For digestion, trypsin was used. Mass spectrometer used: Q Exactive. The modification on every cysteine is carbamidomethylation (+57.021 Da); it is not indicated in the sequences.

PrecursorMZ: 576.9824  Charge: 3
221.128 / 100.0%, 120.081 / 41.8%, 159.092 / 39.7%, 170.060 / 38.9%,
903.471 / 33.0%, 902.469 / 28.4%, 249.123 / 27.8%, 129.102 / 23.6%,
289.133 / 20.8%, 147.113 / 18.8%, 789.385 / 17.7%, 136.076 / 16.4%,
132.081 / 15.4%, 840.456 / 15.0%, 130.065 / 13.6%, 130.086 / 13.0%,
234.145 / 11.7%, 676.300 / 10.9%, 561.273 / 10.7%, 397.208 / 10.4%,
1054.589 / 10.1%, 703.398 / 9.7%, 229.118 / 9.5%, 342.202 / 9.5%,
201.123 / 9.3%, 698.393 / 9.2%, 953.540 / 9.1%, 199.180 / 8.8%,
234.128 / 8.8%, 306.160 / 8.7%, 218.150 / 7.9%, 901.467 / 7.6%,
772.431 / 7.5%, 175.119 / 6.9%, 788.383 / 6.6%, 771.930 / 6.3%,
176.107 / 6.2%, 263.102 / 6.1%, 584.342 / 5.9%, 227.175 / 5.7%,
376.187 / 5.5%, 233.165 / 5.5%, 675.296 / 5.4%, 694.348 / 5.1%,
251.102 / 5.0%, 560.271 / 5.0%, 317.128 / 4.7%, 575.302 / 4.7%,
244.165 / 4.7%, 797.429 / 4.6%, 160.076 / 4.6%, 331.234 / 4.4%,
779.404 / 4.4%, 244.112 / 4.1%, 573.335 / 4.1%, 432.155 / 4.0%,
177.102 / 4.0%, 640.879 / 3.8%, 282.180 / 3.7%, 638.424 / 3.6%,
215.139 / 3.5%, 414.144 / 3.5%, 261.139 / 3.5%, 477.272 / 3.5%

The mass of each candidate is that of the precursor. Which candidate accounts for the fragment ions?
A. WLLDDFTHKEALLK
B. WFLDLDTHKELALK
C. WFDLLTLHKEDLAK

Answer: C
Matched b and y fragment ions: 2 for A, 6 for B and 13 for C.

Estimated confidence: 99%
Explained peaks:
m/z 120.081: imm(F)
m/z 129.102: y1-H2O
m/z 130.086: y1-NH3
m/z 147.113: y1
m/z 159.092: imm(W)
m/z 201.123: y2-NH3
m/z 218.150: y2
m/z 306.160: a2
m/z 331.234: y3
m/z 342.202: DLL internal
m/z 376.187: FDL internal
m/z 477.272: y8(2+)
m/z 575.302: y5
m/z 584.342: y10(2+)
m/z 640.879: y11(2+)
m/z 698.393: y12(2+)
m/z 703.398: y6
m/z 771.930: y13(2+)
m/z 772.431: y13(2+) iso1
m/z 840.456: y7
m/z 953.540: y8
m/z 1054.589: y9